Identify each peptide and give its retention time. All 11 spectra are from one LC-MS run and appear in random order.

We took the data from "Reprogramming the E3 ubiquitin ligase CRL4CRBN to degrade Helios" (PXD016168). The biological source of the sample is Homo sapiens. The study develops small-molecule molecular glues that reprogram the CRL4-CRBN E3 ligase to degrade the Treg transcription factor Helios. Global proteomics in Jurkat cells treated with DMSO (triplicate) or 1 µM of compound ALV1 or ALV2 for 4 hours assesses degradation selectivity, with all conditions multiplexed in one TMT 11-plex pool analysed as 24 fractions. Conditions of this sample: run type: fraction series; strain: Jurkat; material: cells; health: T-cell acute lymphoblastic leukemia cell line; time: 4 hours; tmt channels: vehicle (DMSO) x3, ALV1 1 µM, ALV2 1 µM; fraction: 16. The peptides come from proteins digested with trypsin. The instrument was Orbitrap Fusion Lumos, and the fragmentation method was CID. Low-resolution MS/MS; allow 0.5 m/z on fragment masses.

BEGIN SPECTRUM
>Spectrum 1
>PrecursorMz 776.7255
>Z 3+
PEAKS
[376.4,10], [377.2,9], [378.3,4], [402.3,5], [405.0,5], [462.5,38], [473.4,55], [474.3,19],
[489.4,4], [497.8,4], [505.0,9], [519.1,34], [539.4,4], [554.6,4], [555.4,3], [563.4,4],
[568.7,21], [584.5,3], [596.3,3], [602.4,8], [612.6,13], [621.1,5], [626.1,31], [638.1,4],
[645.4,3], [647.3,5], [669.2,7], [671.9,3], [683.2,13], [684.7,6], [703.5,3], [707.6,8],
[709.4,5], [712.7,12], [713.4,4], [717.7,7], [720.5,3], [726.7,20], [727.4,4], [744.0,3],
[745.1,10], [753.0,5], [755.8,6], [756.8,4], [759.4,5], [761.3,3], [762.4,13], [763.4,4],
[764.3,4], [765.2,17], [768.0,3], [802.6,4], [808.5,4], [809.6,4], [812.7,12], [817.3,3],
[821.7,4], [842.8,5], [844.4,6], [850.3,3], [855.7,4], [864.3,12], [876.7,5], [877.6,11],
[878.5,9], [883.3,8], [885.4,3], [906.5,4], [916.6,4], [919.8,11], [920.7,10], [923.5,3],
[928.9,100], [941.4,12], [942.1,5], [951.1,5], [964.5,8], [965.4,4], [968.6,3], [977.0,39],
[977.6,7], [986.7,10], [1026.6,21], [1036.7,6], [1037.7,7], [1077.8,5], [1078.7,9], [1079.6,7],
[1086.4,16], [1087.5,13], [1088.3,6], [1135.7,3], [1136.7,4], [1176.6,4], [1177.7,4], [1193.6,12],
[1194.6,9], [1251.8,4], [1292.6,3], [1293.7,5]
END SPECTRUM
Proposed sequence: [TMT6plex]-GDHGIVDIVDNSDC[Carbamidomethyl]EPK[TMT6plex]
P(correct): 99%
Peaks accounted for: 376.4 (y1), 402.3 (b2), 462.5 (b7 2+), 473.4 (y2), 474.3 (y2 isotope), 519.1 (b8 2+), 539.4 (b3), 568.7 (b9 2+), 596.3 (b4), 602.4 (y3), 626.1 (b10 2+), 683.2 (b11 2+), 709.4 (b5), 726.7 (b12 2+), 762.4 (y4), 763.4 (y4 isotope), 808.5 (b6), 864.3 (b14 2+), 877.6 (y5), 923.5 (b7), 964.5 (y6), 965.4 (y6 isotope), 977.0 (b16 2+), 1036.7 (b8), 1078.7 (y7), 1079.6 (y7 isotope), 1135.7 (b9), 1193.6 (y8), 1194.6 (y8 isotope), 1292.6 (y9)
RT: 74.9 min

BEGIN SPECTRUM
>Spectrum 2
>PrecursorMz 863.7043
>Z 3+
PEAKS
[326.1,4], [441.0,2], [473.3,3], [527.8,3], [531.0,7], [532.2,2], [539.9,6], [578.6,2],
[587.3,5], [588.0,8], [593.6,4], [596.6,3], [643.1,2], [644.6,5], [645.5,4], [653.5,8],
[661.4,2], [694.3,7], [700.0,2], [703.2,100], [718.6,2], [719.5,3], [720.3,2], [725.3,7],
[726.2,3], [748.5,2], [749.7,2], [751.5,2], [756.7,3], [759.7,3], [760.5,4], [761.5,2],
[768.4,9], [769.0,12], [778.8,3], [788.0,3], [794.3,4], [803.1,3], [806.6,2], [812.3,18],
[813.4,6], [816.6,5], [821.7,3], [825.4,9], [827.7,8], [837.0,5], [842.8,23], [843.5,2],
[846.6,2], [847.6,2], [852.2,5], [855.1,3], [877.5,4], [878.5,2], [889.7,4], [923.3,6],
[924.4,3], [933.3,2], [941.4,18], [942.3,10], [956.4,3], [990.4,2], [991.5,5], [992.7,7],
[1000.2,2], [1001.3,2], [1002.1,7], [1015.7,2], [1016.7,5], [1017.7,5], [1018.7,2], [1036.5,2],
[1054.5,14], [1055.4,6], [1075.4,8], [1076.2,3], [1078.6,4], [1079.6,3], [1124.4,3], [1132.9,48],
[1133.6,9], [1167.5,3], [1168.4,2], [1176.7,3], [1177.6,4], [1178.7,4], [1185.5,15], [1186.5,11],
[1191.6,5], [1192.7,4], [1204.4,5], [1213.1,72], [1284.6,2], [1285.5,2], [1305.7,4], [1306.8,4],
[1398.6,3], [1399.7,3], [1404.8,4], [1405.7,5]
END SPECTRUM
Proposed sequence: [TMT6plex]-GWSTSENSLNVMLESHM[Oxidation]DC[Carbamidomethyl]M[Oxidation]
P(correct): 99%
Peaks accounted for: 326.1 (y2), 473.3 (b2), 661.4 (b4), 700.0 (y11 2+), 703.2 (b11 2+), 725.3 (y5), 726.2 (y5 isotope), 748.5 (b5), 768.4 (b12 2+), 794.3 (y6-H2O), 812.3 (y6), 813.4 (y6 isotope), 877.5 (b6), 878.5 (b6 isotope), 941.4 (y7), 942.3 (y7 isotope), 991.5 (b7), 1054.5 (y8), 1055.4 (y8 isotope), 1078.6 (b8), 1079.6 (b8 isotope), 1132.9 (b18 2+), 1167.5 (y9-H2O), 1168.4 (y9-H2O isotope), 1185.5 (y9), 1186.5 (y9 isotope), 1191.6 (b9), 1192.7 (b9 isotope), 1284.6 (y10), 1285.5 (y10 isotope), 1305.7 (b10), 1306.8 (b10 isotope), 1398.6 (y11), 1399.7 (y11 isotope), 1404.8 (b11), 1405.7 (b11 isotope)
RT: 135.8 min

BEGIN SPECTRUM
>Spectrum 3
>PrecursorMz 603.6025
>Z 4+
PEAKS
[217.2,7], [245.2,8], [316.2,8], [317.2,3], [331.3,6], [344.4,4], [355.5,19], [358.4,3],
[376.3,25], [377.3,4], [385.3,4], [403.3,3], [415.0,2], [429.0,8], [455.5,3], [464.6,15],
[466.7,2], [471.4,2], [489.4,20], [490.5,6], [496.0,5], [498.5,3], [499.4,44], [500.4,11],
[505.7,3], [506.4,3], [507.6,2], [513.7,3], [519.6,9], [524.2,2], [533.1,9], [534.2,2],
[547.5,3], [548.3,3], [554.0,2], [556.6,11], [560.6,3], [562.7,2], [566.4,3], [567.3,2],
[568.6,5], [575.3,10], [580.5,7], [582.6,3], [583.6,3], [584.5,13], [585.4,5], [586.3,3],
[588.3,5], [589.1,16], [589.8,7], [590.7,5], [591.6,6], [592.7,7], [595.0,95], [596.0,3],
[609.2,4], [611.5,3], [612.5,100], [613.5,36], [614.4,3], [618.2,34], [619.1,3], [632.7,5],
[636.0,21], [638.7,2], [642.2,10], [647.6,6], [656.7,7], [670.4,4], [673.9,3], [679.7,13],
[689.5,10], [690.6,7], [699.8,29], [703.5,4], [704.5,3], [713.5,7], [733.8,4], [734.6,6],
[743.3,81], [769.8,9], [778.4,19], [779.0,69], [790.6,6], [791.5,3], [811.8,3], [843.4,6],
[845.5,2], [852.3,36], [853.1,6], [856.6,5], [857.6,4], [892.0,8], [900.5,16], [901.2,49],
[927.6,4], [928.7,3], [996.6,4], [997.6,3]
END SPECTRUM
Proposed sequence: [TMT6plex]-TPAIPFASYGLHHTSLLK[TMT6plex]
P(correct): 99%
Peaks accounted for: 331.3 (b1), 355.5 (b5 2+), 376.3 (y1), 377.3 (y1 isotope), 464.6 (y6 2+ or b7 2+), 489.4 (y2), 490.5 (y2 isotope), 499.4 (b3), 500.4 (b3 isotope), 519.6 (y12 3+), 533.1 (y7 2+), 575.3 (b14 3+), 584.5 (y3-H2O or a4), 612.5 (b4), 613.5 (b4 isotope), 618.2 (y9 2+ or b10 2+), 679.7 (b17 3+), 689.5 (y4), 699.8 (y10 2+), 743.3 (y11 2+ or b12 2+), 778.4 (y12 2+), 790.6 (y5), 791.5 (y5 isotope), 852.3 (y13 2+), 856.6 (b6), 900.5 (y14 2+), 996.6 (b8-H2O), 997.6 (b8-H2O isotope)
RT: 146.3 min

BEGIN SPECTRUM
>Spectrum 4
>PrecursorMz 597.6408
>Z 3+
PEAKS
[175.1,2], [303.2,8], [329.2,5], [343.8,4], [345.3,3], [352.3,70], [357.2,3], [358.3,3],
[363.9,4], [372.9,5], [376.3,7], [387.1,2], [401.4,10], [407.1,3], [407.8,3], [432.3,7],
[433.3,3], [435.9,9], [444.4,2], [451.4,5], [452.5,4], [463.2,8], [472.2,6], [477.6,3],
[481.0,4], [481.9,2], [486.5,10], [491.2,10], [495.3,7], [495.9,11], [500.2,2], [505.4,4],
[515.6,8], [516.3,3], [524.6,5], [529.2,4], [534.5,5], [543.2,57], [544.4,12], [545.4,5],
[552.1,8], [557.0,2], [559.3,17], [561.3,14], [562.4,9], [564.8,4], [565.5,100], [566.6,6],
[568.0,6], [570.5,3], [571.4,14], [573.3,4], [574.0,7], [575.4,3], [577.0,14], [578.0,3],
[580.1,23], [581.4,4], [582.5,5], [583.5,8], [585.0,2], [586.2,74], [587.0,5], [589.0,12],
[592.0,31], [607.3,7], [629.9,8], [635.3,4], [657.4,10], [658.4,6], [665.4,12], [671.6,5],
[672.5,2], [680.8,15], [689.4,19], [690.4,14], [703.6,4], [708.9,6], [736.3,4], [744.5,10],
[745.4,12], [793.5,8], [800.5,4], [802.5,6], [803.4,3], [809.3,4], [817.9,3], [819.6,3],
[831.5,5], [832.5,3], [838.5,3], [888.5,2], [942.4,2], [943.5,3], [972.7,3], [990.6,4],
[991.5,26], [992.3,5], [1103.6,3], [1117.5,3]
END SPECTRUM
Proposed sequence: [TMT6plex]-ENALSSGTLQEEQR
P(correct): 99%
Peaks accounted for: 175.1 (y1), 303.2 (y2), 432.3 (y3), 435.9 (b7-H2O 2+), 486.5 (b8-H2O 2+), 516.3 (a3), 543.2 (b9-H2O 2+), 552.1 (b9 2+), 561.3 (y4), 592.0 (precursor-H2O 3+), 657.4 (b4), 680.8 (b11 2+), 689.4 (y5), 744.5 (b5), 802.5 (y6), 803.4 (y6 isotope), 831.5 (b6), 888.5 (b7)
RT: 34.8 min

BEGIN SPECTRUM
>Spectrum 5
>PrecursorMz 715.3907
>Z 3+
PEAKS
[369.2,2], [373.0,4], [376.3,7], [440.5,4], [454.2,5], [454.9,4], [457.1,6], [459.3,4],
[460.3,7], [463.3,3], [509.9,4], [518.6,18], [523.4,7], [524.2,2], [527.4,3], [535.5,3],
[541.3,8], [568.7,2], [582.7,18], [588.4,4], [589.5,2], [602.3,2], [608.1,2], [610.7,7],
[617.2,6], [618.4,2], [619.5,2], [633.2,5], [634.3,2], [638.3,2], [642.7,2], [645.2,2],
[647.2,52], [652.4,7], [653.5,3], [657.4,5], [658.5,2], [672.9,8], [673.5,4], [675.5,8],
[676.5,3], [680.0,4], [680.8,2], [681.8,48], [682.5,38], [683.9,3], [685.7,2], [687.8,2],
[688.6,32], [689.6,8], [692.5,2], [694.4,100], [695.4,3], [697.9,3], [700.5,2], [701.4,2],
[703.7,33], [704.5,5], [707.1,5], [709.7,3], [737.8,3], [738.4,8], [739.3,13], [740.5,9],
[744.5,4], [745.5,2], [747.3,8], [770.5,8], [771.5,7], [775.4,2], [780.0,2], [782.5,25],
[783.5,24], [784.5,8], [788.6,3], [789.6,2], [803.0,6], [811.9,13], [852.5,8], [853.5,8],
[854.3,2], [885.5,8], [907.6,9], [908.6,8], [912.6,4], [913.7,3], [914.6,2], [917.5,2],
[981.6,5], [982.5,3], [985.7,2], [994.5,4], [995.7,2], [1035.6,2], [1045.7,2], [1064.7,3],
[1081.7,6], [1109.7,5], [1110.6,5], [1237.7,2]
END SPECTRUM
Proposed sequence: [TMT6plex]-LQWLHQQELSEM[Oxidation]K[TMT6plex]
P(correct): 99%
Peaks accounted for: 376.3 (y1), 518.6 (b6 2+), 523.4 (y2), 524.2 (y2 isotope), 582.7 (b7 2+), 647.2 (b8 2+), 652.4 (y3), 653.5 (y3 isotope), 657.4 (b3), 658.5 (b3 isotope), 694.4 (b9-H2O 2+), 703.7 (b9 2+), 739.3 (y4), 747.3 (b10 2+), 770.5 (b4), 811.9 (b11 2+), 852.5 (y5), 907.6 (b5), 981.6 (y6), 982.5 (y6 isotope), 1035.6 (b6), 1109.7 (y7), 1237.7 (y8)
RT: 102.7 min

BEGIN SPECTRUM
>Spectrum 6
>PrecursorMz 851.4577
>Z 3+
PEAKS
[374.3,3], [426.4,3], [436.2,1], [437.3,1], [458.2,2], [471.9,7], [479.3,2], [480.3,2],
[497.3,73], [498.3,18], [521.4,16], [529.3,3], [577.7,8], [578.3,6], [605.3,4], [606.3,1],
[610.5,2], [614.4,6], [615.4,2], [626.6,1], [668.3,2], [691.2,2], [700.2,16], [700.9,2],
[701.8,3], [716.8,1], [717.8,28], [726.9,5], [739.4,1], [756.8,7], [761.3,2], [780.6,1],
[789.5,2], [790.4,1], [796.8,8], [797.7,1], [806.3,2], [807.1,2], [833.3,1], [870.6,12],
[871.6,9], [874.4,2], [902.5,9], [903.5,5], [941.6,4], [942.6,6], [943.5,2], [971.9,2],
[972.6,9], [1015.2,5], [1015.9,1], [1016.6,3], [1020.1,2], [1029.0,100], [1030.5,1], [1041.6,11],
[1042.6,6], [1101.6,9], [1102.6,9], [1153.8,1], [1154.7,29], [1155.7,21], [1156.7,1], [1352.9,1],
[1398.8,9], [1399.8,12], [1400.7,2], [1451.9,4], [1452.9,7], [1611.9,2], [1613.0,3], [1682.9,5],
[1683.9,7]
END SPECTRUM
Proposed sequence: [TMT6plex]-ALAEPC[Carbamidomethyl]AVLPTVC[Carbamidomethyl]APYIPPQR
P(correct): 99%
Peaks accounted for: 497.3 (y4), 498.3 (y4 isotope), 521.4 (b8 2+), 610.5 (y5), 614.4 (b4), 615.4 (b4 isotope), 700.2 (y12 2+), 717.8 (b12-H2O 2+), 756.8 (y13 2+), 870.6 (y7), 941.6 (y8), 942.6 (b7), 943.5 (b7 isotope), 1029.0 (b17 2+), 1041.6 (b8), 1042.6 (b8 isotope), 1101.6 (y9), 1154.7 (b9), 1155.7 (b9 isotope), 1398.8 (y12), 1451.9 (b12), 1611.9 (b13), 1682.9 (b14)
RT: 184.4 min

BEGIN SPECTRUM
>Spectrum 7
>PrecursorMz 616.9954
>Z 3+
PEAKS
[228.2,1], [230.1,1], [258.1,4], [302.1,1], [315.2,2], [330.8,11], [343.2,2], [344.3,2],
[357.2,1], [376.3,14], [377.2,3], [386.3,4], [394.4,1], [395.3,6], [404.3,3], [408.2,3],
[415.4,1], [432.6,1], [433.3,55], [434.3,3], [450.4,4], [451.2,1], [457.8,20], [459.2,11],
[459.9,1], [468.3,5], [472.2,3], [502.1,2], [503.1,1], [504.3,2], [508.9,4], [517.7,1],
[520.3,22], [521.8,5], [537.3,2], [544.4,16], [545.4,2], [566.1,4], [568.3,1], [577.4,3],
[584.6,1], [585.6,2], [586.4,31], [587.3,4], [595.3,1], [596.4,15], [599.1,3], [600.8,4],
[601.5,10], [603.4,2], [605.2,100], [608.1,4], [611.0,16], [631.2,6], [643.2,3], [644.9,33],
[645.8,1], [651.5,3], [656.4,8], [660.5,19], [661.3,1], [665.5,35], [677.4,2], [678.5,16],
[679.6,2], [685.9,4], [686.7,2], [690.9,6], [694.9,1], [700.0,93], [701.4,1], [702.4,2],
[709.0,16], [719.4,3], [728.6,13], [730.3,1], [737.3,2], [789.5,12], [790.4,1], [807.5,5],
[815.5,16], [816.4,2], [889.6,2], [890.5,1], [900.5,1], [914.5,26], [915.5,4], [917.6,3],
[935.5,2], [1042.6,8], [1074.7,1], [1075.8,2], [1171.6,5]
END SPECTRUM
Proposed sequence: [TMT6plex]-NGADIDVQEGTSGK[TMT6plex]
P(correct): 99%
Peaks accounted for: 376.3 (y1), 377.2 (y1 isotope), 404.3 (y6 2+), 433.3 (y2), 434.3 (y2 isotope), 457.8 (b7 2+), 459.2 (y7-H2O 2+), 468.3 (y7 2+), 472.2 (b3), 520.3 (y3), 521.8 (b8 2+), 577.4 (b9-H2O 2+), 586.4 (b9 2+), 611.0 (precursor-H2O 3+), 656.4 (b11-H2O 2+), 660.5 (y5-H2O), 661.3 (y5-H2O isotope), 665.5 (b11 2+), 678.5 (y5), 679.6 (y5 isotope), 700.0 (b12-H2O 2+), 709.0 (b12 2+), 728.6 (b13-H2O 2+), 737.3 (b13 2+), 789.5 (y6-H2O), 790.4 (y6-H2O isotope), 807.5 (y6), 815.5 (b6), 816.4 (b6 isotope), 914.5 (b7), 915.5 (b7 isotope), 1042.6 (b8), 1171.6 (b9)
RT: 38.7 min

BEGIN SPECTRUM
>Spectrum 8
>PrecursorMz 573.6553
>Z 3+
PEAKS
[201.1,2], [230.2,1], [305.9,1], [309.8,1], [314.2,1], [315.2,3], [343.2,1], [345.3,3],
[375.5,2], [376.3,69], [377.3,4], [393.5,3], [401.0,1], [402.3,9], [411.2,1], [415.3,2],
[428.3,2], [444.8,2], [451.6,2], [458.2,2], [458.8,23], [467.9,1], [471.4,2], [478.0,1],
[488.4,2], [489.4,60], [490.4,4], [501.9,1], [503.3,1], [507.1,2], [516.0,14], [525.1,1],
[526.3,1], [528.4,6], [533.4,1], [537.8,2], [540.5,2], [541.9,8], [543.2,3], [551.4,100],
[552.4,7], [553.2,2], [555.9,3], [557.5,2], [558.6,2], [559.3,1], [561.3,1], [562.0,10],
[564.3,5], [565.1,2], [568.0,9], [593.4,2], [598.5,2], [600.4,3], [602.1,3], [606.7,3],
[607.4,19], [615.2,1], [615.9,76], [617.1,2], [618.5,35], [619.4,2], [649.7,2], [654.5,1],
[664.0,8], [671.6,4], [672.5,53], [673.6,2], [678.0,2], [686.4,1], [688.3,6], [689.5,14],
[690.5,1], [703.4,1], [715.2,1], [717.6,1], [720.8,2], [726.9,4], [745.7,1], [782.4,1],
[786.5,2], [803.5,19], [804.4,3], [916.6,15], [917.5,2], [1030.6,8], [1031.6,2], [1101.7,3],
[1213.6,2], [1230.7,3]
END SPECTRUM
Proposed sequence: [TMT6plex]-GQLC[Carbamidomethyl]DLNAELK[TMT6plex]
P(correct): 99%
Peaks accounted for: 345.3 (y4 2+), 376.3 (y1), 377.3 (y1 isotope), 402.3 (y5 2+ or b5 2+), 415.3 (b2), 458.8 (y6 2+ or b6 2+), 489.4 (y2), 490.4 (y2 isotope), 516.0 (b7 2+), 528.4 (b3), 551.4 (b8 2+), 568.0 (precursor-H2O 3+), 600.4 (y3-H2O), 615.9 (b9 2+), 618.5 (y3), 619.4 (y3 isotope), 672.5 (b10 2+), 688.3 (b4), 689.5 (y4), 690.5 (y4 isotope), 803.5 (b5 or y5), 916.6 (y6 or b6), 1030.6 (b7), 1101.7 (b8), 1213.6 (b9-NH3), 1230.7 (b9)
RT: 97.9 min

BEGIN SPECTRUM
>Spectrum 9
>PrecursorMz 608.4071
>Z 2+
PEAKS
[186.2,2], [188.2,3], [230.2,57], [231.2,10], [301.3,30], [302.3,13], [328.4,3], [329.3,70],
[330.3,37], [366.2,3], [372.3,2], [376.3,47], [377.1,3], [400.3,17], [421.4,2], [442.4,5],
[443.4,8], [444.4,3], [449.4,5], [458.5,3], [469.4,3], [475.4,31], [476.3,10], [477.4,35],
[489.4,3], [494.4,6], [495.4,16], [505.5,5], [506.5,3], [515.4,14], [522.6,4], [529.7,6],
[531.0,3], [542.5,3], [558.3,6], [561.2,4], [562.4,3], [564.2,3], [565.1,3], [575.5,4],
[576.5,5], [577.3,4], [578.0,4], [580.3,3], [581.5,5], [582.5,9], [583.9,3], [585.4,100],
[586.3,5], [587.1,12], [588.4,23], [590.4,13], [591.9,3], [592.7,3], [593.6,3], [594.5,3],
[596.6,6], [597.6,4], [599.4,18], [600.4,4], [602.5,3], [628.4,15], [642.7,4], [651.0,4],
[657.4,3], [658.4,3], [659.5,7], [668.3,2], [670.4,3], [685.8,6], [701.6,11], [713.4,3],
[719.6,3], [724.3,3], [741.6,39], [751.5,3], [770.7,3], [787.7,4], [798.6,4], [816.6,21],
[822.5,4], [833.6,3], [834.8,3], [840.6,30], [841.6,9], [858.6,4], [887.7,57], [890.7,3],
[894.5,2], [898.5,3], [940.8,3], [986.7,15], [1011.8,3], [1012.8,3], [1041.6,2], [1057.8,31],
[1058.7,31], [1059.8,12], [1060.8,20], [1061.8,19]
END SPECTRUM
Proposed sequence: [TMT6plex]-VADLLVK[TMT6plex]
P(correct): 99%
Peaks accounted for: 301.3 (a1), 329.3 (b1), 372.3 (a2), 376.3 (y1), 377.1 (y1 isotope), 400.3 (b2), 475.4 (y2), 476.3 (y2 isotope), 515.4 (b3), 588.4 (y3), 599.4 (precursor-H2O 2+), 628.4 (b4), 701.6 (y4), 741.6 (b5), 798.6 (y5-H2O), 816.6 (y5), 822.5 (b6-H2O), 840.6 (b6), 841.6 (b6 isotope), 887.7 (y6)
RT: 127.5 min

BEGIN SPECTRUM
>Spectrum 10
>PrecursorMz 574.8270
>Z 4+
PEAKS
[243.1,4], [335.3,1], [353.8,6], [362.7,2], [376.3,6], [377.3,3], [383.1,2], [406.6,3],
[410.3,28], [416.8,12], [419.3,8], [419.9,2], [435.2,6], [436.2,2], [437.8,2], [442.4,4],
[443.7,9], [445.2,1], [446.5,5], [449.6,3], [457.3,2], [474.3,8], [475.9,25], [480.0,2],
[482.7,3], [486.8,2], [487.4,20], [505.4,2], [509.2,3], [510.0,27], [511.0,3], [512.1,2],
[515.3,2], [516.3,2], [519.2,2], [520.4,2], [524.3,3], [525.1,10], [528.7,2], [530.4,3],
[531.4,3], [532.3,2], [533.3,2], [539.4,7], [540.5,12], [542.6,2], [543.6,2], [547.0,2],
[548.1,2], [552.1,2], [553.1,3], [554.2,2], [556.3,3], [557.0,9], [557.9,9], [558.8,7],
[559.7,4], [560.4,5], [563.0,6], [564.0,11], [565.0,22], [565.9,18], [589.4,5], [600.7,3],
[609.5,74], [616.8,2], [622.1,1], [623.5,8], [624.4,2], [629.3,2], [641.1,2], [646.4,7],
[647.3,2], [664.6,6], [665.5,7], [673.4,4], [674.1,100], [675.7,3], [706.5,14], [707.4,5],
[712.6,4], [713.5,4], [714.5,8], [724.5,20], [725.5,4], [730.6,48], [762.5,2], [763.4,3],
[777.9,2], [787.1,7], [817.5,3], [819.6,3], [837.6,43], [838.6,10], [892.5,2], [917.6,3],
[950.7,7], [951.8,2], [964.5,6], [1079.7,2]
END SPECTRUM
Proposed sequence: [TMT6plex]-FFVTLLEAQADYHRK[TMT6plex]
P(correct): 99%
Peaks accounted for: 376.3 (y1), 416.8 (y4 2+), 474.3 (y5 2+), 475.9 (b6 2+), 487.4 (y10 3+), 510.0 (y6 2+), 524.3 (b2), 525.1 (y11 3+), 540.5 (b7 2+), 565.0 (y7-H2O 2+), 609.5 (y8 2+), 623.5 (b3), 624.4 (b3 isotope), 674.1 (y9 2+), 706.5 (b4-H2O), 707.4 (b4-H2O isotope), 724.5 (b4), 725.5 (b4 isotope), 730.6 (y10 2+), 787.1 (y11 2+), 837.6 (b5 or y12 2+), 950.7 (b6), 951.8 (b6 isotope)
RT: 180.7 min

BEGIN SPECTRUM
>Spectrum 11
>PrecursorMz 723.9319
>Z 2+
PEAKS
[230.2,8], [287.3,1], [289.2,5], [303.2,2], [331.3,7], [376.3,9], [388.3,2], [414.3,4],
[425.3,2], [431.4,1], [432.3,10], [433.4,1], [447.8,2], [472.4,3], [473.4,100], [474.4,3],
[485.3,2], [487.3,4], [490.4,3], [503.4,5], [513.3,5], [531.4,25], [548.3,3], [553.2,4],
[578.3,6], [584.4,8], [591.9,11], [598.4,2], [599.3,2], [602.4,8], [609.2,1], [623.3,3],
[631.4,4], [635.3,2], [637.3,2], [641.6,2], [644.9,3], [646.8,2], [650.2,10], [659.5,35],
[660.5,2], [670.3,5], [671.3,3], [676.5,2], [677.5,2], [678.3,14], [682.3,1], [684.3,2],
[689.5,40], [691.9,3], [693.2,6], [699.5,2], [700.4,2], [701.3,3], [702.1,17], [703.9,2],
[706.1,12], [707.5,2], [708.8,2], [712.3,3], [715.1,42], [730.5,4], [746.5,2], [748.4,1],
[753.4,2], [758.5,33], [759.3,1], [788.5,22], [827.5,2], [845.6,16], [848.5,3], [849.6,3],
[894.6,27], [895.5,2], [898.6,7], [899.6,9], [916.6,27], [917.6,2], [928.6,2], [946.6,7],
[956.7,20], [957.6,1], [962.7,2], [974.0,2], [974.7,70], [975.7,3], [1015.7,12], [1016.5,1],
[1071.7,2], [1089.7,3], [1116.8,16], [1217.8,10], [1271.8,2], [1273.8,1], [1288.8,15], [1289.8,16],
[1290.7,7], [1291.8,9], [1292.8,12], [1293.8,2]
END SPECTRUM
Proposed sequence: [TMT6plex]-TTVQVSEPK[TMT6plex]
P(correct): 99%
Peaks accounted for: 331.3 (b1), 376.3 (y1), 414.3 (b2-H2O), 432.3 (b2), 433.4 (b2 isotope), 473.4 (y2), 474.4 (y2 isotope), 503.4 (a3), 513.3 (b3-H2O), 531.4 (b3), 584.4 (y3-H2O), 602.4 (y3), 641.6 (b4-H2O), 659.5 (b4), 660.5 (b4 isotope), 689.5 (y4), 715.1 (precursor-H2O 2+), 730.5 (a5), 758.5 (b5), 759.3 (b5 isotope), 788.5 (y5), 845.6 (b6), 898.6 (y6-H2O), 899.6 (y6-NH3), 916.6 (y6), 917.6 (y6 isotope), 956.7 (b7-H2O), 974.7 (b7), 975.7 (b7 isotope), 1015.7 (y7), 1016.5 (y7 isotope), 1071.7 (b8), 1116.8 (y8)
RT: 38.1 min